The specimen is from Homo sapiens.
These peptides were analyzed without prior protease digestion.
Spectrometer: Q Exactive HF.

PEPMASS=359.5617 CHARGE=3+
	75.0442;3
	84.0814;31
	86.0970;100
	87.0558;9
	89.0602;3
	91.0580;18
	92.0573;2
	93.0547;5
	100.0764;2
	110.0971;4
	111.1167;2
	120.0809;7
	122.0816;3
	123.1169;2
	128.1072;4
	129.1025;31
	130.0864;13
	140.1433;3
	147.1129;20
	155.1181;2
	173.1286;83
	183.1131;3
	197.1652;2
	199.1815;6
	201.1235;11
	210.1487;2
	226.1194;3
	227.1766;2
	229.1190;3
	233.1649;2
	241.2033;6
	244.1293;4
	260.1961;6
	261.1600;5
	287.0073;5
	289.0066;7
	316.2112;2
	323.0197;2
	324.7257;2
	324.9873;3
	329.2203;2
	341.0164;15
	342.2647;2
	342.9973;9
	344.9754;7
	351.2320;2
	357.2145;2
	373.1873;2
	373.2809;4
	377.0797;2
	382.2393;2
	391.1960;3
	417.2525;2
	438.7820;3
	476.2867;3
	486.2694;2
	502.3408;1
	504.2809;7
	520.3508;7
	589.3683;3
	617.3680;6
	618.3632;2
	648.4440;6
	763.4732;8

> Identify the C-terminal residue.
It is lysine (K).

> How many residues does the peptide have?
Length: 9 residues.

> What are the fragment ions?
immonium K-NH3 (84.08); immonium L/I (86.10); immonium F (120.08); y1-H2O (129.10); y1-NH3 (130.09); y1 (147.11); a2 (173.13); b2-H2O (183.11); int. LL-CO (199.18); b2 (201.12); int. LL (227.18); int. LD (229.12); int. FL-CO (233.16); int. DK (244.13); y2 (260.20); int. FL (261.16); y5-NH3++ (316.21); y5++ (324.73); int. LDK (357.21); y3 (373.28); y6++ (382.24); int. DKF (391.20); y7++ (438.78); y4-H2O (502.34); int. LDKF (504.28); y4 (520.35); y5 (648.44); y6 (763.47)

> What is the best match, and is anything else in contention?
SLLDKFLIK 0.99

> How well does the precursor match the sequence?
The theoretical m/z is 359.5620, which gives an error of -0.8 ppm.

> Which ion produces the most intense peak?
Peak at m/z 86.0970, assigned immonium L/I: the immonium ion of leucine or isoleucine.